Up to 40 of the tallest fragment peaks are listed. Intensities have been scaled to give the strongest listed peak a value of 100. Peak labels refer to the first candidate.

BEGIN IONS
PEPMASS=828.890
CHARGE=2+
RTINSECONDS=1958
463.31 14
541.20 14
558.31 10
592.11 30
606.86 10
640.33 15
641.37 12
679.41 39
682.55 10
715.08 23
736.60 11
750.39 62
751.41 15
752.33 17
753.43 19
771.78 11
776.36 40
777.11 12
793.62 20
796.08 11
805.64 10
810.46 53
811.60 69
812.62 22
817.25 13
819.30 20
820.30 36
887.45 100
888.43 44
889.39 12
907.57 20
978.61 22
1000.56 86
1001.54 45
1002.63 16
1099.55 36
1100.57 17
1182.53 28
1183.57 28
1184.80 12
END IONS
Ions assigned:
463.31: y_3 +C[+57.0215]QR
679.41: y_5 +SE
750.39: y_6 +A
887.45: y_7 +H
1000.56: y_8 +L
1099.55: y_9 +V
606.86: y_10 2+ +L
715.08: y_12 2+ +SE
558.31: b_5
907.57: b_8 +VLH
978.61: b_9 +A
541.20: b_5-NH3
640.33: b_6-NH3
753.43: b_7-NH3
820.30: precursor-H2O 2+
751.41: y_6 isotope
888.43: y_7 isotope
1001.54: y_8 isotope
1100.57: y_9 isotope
Leading candidate: NNSELVLHASEC[+57.0215]QR
Est. probability: 99%
Formula: C66H109N23O25S
Explained intensity: 58%
Bond coverage: 8 of 13
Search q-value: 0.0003
Observed mass: 1655.765 Da

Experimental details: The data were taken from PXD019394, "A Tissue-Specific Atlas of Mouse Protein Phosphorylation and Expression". In terms of species, the sample is from Mus musculus. Sample conditions: run type: fraction series; material: brain; extract: whole proteome, in-gel tryptic digest; fraction: 4. Proteolysis: trypsin. Run on LTQ Orbitrap, fragmented with CID. Fragment tolerance: 0.5 m/z.